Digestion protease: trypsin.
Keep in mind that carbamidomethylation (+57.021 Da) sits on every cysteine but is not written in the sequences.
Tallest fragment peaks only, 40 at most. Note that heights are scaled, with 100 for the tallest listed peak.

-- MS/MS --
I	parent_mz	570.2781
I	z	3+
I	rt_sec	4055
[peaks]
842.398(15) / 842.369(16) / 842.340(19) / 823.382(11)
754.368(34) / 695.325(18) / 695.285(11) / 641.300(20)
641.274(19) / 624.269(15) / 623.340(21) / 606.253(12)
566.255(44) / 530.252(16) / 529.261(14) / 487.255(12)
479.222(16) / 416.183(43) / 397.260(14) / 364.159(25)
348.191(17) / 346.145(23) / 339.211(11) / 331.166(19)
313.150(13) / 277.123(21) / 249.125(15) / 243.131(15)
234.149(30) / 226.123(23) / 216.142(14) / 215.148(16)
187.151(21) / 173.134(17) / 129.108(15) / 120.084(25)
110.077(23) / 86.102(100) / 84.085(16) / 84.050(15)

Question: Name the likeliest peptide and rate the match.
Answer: GKDDPQLIFESMNSK
Confidence: 99%

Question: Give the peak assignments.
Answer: 566.255 y5, 416.183 b4, 754.368 b7, 234.149 y2, 641.300 b6, 331.166 y3-NH3, 348.191 y3, 842.369 y7, 479.222 y4, 624.269 b6-NH3, 216.142 y2-H2O, 695.285 y6

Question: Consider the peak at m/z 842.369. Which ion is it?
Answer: m/z 842.369, ion y7, the last 7 residues (FESMNSK), charge 1+.